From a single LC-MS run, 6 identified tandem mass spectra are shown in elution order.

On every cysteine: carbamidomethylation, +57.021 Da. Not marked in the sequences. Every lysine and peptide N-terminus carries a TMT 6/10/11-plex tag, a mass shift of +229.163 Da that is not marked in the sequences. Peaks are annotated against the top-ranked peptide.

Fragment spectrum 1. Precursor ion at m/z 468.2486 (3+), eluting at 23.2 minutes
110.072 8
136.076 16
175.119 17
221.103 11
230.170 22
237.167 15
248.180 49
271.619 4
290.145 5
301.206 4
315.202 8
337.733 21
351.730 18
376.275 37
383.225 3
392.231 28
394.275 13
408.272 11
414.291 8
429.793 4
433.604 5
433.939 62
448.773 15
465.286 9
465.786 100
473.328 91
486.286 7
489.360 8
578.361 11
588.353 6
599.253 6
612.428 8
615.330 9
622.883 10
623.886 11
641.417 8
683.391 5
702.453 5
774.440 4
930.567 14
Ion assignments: 175.119: y1, 290.145: y2, 271.619: y4++, 599.253: y5, 301.206: b1, 414.291: b2, 641.417: b5, 110.072: Imm-H, 136.076: Imm-Y, 230.170: whole tag
Candidate: ALLGGYGHDDR
Confidence: 90%

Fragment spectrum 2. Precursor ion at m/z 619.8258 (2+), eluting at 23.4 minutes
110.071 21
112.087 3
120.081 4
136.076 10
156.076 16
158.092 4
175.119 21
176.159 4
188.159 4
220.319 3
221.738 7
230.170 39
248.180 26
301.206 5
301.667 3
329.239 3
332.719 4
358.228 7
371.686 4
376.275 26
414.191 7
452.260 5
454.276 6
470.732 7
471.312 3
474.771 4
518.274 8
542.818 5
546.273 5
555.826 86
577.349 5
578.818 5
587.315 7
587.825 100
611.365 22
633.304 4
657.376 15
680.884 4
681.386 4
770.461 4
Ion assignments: 175.119: y1, 358.228: b1, 471.312: b2, 657.376: b4, 770.461: b5, 158.092: y1-NH3, 518.274: y4-CH4SO, 633.304: y5-CH4SO, 587.825: prec-CH4SO++, 112.087: Imm-R-NH3, 230.170: whole tag
Candidate: QLADLM[Oxidation]M[Oxidation]R
Confidence: 90%

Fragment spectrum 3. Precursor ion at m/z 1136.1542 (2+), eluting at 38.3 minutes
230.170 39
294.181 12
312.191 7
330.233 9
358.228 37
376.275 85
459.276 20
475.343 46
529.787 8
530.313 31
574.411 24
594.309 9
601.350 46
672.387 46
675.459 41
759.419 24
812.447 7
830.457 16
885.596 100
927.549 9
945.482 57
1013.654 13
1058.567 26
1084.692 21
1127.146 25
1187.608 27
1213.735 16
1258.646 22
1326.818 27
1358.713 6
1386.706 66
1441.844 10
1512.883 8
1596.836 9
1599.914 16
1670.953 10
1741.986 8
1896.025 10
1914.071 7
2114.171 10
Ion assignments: 376.275: y1, 475.343: y2, 574.411: y3, 675.459: y4, 885.596: y6, 1013.654: y7, 1084.692: y8, 1213.735: y9, 1326.818: y10, 1441.844: y11, 1512.883: y12, 1599.914: y13, 1670.953: y14, 1741.986: y15, 1914.071: y17, 358.228: b1, 459.276: b2, 530.313: b3, 601.350: b4, 672.387: b5, 759.419: b6, 830.457: b7, 945.482: b8, 1058.567: b9, 1187.608: b10, 1258.646: b11, 1386.706: b12, 1596.836: b14, 1896.025: b17, 812.447: b7-H2O, 330.233: a1, 1358.713: a12, 1127.146: prec-H2O++, 294.181: internal-PIT-H2O, 312.191: internal-PIT, 230.170: whole tag
Candidate: QTAAASADIEAQPITVVK
Confidence: 99%

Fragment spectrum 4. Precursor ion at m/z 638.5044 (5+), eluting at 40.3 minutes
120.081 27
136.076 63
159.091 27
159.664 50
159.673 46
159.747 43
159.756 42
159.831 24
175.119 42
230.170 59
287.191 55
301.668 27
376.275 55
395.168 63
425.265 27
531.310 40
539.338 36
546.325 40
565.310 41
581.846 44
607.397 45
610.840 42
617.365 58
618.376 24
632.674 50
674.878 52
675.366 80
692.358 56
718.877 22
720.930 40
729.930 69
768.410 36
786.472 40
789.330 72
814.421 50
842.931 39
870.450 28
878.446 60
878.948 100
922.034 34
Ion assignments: 175.119: y1, 789.330: y7, 395.168: y7++, 425.265: b3++, 546.325: b5++, 581.846: b6++, 617.365: b7++, 674.878: b8++, 120.081: Imm-F, 159.091: Imm-W, 230.170: whole tag
Candidate: KFDIEAADTTQCWM[Oxidation]DIPCEGGNR
Confidence: 90%

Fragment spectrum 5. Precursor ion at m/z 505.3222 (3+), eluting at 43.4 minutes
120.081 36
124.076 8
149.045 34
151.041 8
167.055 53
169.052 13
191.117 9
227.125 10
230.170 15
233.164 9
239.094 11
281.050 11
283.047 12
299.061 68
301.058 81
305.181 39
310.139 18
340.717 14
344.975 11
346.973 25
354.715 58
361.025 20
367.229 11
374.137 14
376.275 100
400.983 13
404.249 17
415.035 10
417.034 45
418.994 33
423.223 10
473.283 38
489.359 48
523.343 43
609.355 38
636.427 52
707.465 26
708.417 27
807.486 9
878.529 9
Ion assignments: 376.275: y1, 489.359: y2, 636.427: y3, 707.465: y4, 367.229: b1, 609.355: b3, 305.181: b3++, 708.417: b4, 354.715: b4++, 807.486: b5, 404.249: b5++, 878.529: b6, 120.081: Imm-F, 230.170: whole tag
Candidate: HLEVVAFIK
Confidence: 99%

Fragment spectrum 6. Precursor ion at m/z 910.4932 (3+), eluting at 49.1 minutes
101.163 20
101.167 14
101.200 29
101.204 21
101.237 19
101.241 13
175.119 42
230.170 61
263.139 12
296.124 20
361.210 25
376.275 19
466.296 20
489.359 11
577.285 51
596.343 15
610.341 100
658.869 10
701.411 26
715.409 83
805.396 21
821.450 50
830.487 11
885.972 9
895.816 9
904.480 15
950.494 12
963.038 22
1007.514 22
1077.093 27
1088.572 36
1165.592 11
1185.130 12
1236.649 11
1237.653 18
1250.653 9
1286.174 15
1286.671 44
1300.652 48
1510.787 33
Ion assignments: 175.119: y1, 830.487: y7, 1088.572: y9, 1300.652: y11, 1510.787: y13, 963.038: y15++, 1077.093: y17++, 1185.130: y19++, 361.210: b1, 577.285: b3, 805.396: b5, 610.341: b7++, 658.869: b8++, 715.409: b9++, 821.450: b11++, 885.972: b12++, 950.494: b13++, 1007.514: b14++, 904.480: prec-H2O+++, 230.170: whole tag
Candidate: MTDVEGKPLPDEENPFAIIR
Confidence: 99%

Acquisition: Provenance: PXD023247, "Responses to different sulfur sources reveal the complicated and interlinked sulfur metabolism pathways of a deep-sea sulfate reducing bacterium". Taxon: Oceanidesulfovibrio marinus. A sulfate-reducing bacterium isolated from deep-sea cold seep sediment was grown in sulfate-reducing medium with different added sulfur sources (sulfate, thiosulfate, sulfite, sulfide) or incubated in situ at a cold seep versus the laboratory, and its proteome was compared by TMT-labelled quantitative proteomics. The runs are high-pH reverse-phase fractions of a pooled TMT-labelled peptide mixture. Recorded for this sample: run type: fraction series; strain: CS1; material: cells. Enzyme used for proteolysis: trypsin. Fragmentation by HCD; spectra measured on Q Exactive Plus.